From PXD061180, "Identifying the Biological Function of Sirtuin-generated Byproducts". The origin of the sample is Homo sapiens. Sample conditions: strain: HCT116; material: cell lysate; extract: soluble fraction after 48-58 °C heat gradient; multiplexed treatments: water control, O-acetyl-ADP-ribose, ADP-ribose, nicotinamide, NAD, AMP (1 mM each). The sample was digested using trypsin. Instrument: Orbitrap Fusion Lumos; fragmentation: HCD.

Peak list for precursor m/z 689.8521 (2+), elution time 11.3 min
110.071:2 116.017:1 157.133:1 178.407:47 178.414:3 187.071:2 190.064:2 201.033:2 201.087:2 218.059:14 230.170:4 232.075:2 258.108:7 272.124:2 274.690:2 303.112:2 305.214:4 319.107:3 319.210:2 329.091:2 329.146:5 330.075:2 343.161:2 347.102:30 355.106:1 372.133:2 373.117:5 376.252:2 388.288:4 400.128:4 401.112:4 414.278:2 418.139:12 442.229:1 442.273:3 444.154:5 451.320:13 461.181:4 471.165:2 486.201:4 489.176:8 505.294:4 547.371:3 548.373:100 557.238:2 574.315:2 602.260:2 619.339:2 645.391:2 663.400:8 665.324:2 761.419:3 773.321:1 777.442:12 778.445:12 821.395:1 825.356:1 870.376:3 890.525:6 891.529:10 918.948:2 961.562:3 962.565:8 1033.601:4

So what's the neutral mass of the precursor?
In daltons, 1377.690, from (m/z − 1.00728) × 2.

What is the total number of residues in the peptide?
Number of residues: 10.

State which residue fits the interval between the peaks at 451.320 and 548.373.
The gap comes to 97.053. The residue that fits is proline (P), residue mass 97.053.

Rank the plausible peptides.
C(+57.02)GEAALNDPK(+304.21)
Estimated confidence: very strong, 99%
Alternatives: none

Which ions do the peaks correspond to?
187.071 → internal GE
190.064 → a2
201.087 → internal EA
218.059 → b2
258.108 → internal GEA
272.124 → internal EAA
305.214 → tag ion
319.107 → a3
329.091 → b3-H2O
329.146 → internal GEAA
343.161 → internal LND
347.102 → b3
400.128 → b4-H2O
418.139 → b4
451.320 → y1
461.181 → a5
471.165 → b5-H2O
489.176 → b5
548.373 → y2
602.260 → b6
645.391 → y3-H2O
663.400 → y3
777.442 → y4
778.445 → y4+i
890.525 → y5
961.562 → y6

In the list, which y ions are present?
y1, y2, y3, y4, y5 and y6.

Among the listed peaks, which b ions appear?
b2, b3, b4, b5 and b6.

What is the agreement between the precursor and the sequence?
The mass error is +1.0 ppm, as the calculated m/z is 689.8514.